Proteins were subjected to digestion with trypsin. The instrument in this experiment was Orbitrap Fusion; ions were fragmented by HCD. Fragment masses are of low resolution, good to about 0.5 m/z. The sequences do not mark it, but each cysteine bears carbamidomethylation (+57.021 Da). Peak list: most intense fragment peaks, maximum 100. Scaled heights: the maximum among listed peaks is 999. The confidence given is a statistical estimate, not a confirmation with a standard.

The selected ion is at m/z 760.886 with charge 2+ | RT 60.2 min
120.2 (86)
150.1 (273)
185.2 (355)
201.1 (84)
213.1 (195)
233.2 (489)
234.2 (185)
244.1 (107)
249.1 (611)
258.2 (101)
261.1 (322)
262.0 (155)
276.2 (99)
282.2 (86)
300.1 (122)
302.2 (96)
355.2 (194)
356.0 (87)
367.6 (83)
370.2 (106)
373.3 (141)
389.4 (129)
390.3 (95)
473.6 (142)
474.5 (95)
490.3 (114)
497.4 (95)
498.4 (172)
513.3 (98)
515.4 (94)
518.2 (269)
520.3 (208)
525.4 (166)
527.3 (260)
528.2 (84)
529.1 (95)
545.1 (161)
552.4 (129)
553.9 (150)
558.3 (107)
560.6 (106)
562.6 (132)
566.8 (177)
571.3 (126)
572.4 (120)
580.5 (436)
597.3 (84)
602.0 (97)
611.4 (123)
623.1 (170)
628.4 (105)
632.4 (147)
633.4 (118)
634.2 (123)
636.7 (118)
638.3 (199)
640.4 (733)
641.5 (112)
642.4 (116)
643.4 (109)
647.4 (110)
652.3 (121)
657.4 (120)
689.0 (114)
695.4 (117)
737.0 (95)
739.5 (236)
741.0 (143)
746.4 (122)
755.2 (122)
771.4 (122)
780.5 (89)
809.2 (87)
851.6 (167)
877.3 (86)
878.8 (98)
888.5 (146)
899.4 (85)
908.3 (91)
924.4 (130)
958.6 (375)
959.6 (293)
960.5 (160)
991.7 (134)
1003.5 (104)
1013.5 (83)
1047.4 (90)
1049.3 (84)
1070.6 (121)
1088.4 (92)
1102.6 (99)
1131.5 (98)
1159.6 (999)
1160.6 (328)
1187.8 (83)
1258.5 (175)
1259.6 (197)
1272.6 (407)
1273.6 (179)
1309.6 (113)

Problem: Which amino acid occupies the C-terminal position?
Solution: Methionine (M)

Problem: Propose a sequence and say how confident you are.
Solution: LFQEDPKTEAIVM
Certainty: high
Other candidates: none

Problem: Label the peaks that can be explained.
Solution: y1 150.1; y2 249.1; y8 888.5; y9 1003.5; y10(2+) 566.8; b2 261.1; b4 518.2; b9 1088.4; b10 1159.6; b10(2+) 580.5; b11 1272.6; a2 233.2; a4 490.3; b10 isotope 1160.6; b11 isotope 1273.6

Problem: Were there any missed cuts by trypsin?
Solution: Number missed: 1, directly after K7.